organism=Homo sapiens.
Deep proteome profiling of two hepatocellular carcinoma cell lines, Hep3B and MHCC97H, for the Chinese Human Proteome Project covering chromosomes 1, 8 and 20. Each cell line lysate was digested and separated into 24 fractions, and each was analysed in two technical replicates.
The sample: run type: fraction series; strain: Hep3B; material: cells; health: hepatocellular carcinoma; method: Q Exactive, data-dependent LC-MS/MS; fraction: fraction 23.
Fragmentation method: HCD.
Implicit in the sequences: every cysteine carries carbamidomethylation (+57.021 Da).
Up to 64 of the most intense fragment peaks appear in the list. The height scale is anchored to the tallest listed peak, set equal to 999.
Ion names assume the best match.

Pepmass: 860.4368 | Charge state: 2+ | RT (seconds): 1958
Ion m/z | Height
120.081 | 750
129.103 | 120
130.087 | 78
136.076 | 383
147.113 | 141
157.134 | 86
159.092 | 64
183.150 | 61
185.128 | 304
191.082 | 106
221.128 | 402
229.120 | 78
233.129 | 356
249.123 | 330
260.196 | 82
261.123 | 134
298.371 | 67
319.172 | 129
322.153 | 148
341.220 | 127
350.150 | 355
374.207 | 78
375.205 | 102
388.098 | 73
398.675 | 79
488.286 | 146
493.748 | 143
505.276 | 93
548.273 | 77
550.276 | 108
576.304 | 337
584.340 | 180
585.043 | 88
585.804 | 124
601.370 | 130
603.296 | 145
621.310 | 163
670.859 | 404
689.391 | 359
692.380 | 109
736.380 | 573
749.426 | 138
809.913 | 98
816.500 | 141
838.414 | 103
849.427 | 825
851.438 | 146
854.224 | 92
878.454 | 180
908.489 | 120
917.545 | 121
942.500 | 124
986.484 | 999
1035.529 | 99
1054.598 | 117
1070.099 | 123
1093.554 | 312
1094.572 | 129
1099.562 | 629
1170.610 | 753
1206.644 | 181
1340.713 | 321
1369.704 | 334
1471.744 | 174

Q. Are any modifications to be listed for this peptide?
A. No, none to report.

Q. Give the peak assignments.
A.
ion	m/z
y3 +GSR	319.172
y5 +SV	505.276
y6 +A	576.304
y7 +I	689.391
y8 +C	849.427
y9 +H	986.484
y9++	493.748
y10 +L	1099.562
y11 +A	1170.610
y11++	585.804
y13 +GL	1340.713
y13++	670.859
y14 +M	1471.744
y14++	736.380
y15++ +F	809.913
b2 +TF	249.123
b5 +MGL	550.276
b6 +A	621.310
b6-H2O	603.296
a2	221.128
parent-H2O++	851.438
LA-CO internal	157.134
LA internal	185.128
imm. F	120.081

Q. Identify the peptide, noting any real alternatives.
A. TFMGLALHCIASVGSR
Assignment confidence: 99%

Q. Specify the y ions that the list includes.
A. y3, y5, y6, y7, y8, y9, y10, y11, y13, y14 and y15.

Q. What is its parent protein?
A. AP-2 complex subunit alpha-2 (AP2A2, O94973), residues 126 to 141.

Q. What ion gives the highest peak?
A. You are looking at y9 at m/z 986.484, which corresponds to the last 9 residues (HCIASVGSR), charge 1+.

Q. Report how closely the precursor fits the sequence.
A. The expected m/z is 860.4371, making the error -0.3 ppm.